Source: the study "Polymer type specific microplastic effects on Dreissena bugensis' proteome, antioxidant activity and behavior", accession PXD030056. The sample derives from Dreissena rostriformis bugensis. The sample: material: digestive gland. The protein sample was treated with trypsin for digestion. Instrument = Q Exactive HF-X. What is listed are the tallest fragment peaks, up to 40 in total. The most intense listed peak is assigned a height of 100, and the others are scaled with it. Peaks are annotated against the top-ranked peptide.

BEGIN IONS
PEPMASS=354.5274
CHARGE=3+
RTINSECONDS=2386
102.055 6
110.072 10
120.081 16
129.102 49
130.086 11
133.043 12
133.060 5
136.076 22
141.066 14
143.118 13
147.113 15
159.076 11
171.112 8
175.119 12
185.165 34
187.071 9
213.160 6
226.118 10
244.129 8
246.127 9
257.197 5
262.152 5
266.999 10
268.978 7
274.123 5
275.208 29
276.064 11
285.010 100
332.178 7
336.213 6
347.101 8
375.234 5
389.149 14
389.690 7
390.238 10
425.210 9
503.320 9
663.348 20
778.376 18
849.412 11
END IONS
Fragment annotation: 147.113: y1 | 275.208: y2 | 390.238: y3 | 503.320: y4 | 663.348: y5 | 332.178: y5^2+ | 778.376: y6 | 389.690: y6^2+ | 849.412: y7 | 425.210: y7^2+ | 213.160: b2 | 129.102: y1-H2O | 130.086: y1-NH3 | 257.197: y2-H2O | 185.165: a2 | 347.101: int(ADC[+57.0215]) | 389.149: int(DC[+57.0215]L) | 133.043: imm(C(cam))
Candidate: LVADC[+57.0215]LDKK
Certainty: 0.99
Modifications: carbamidomethylation on C5
Calculated mass: 1060.5587 Da
Precursor mass error: +1.6 ppm
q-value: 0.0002
Residues whose order the peaks leave open: L1-V2